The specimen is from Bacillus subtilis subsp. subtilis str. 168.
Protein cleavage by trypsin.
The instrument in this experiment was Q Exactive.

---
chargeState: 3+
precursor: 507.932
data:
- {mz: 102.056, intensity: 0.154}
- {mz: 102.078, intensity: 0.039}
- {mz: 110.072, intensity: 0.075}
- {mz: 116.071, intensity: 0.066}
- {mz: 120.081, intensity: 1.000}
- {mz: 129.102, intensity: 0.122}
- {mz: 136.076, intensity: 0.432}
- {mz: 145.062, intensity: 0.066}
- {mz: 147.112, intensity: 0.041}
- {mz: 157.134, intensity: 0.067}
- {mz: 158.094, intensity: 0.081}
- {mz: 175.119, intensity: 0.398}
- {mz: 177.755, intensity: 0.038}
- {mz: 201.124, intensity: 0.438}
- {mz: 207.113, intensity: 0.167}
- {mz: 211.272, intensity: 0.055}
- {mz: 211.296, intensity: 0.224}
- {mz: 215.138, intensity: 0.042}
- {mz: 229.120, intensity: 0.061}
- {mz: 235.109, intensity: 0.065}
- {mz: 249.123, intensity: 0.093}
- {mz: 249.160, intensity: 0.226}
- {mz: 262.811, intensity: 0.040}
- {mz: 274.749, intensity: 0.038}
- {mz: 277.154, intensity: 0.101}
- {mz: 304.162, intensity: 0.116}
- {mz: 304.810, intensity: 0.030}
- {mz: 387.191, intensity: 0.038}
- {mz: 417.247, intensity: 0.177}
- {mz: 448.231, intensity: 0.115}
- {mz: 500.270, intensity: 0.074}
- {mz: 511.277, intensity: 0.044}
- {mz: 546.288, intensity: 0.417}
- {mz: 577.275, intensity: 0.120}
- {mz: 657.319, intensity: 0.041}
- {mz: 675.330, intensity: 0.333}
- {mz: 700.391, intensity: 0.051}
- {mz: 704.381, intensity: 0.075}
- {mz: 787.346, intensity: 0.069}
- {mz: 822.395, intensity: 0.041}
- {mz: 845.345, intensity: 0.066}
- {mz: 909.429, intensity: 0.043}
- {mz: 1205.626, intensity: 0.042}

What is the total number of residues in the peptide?
It has 12 residues.

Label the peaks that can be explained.
imm(E) 102.056, imm(F) 120.081, y1-NH3 158.094, y1 175.119, internal LS 201.124, internal SF-CO 207.113, internal SF 235.109, y2 304.162, b3 387.191, y3 417.247, b4 500.270, y4 546.288, y5-H2O 657.319, y5 675.330, b6 700.391, y6 822.395, y7 909.429

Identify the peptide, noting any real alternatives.
KEELLSFEELER
Assignment confidence: 99%

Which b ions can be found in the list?
b3, b4 and b6.

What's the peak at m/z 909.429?
The ion y7 accounts for m/z 909.429: the last 7 residues (SFEELER), charge 1+.

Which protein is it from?
GTP 3',8-cyclase (moaA, P39757), residues 49 to 60.

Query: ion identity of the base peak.
Identity of m/z 120.081: imm(F) - the immonium ion of phenylalanine.